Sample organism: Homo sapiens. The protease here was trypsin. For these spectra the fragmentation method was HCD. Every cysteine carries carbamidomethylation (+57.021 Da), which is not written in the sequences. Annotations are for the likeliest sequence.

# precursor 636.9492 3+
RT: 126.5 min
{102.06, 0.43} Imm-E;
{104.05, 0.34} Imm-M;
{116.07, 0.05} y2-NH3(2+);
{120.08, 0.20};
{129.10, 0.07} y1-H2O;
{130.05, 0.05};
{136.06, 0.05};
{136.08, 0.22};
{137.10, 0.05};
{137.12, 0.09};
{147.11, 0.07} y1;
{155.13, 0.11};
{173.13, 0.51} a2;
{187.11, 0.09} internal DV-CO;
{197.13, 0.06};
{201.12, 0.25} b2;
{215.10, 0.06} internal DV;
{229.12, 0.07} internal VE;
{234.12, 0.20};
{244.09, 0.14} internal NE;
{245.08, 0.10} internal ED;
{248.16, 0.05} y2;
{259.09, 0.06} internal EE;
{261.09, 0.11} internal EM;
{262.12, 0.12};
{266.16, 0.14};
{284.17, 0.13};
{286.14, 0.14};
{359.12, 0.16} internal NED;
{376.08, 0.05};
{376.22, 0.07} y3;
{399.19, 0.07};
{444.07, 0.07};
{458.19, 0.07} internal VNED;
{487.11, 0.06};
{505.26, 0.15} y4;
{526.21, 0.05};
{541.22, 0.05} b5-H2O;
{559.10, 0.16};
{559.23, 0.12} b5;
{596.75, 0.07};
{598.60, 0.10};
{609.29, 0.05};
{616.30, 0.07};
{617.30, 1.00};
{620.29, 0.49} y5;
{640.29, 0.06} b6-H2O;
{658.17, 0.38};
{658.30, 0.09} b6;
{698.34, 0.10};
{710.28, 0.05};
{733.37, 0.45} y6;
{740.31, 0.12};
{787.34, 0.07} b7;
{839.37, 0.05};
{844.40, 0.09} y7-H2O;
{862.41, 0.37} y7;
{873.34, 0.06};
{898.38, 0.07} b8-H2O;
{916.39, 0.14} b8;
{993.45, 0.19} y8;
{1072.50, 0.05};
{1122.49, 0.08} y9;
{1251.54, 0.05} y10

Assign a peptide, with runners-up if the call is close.
TVNEDVEEMEIDEQTK
Confidence in the match: 99%